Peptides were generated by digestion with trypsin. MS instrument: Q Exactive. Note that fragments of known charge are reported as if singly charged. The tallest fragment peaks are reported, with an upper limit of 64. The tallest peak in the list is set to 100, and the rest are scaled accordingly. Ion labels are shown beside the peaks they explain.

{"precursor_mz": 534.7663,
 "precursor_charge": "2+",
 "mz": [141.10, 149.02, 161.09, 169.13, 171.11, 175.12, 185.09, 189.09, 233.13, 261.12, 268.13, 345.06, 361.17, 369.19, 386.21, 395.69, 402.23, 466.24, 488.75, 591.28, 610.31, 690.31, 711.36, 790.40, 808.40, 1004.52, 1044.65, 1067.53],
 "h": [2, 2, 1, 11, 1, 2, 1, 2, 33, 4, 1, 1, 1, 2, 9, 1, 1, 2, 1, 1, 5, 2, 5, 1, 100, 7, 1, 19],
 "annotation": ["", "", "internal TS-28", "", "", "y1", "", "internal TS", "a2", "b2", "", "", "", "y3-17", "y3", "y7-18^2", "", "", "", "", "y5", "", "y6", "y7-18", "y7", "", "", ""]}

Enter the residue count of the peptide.
It contains 9 residues.

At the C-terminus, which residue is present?
Arginine (R).

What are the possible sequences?
- M[Oxidation]LPTSHPNR	very high

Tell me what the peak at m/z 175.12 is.
For m/z 175.12, the assignment is y1: the last residue (R), charge 1+.

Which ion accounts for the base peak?
The peak at m/z 808.40 is y7: the last 7 residues (PTSHPNR), charge 1+.

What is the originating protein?
Acetyl-CoA carboxylase 1 (ACACA, Q13085), residues 1183 to 1191.

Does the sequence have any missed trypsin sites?
None.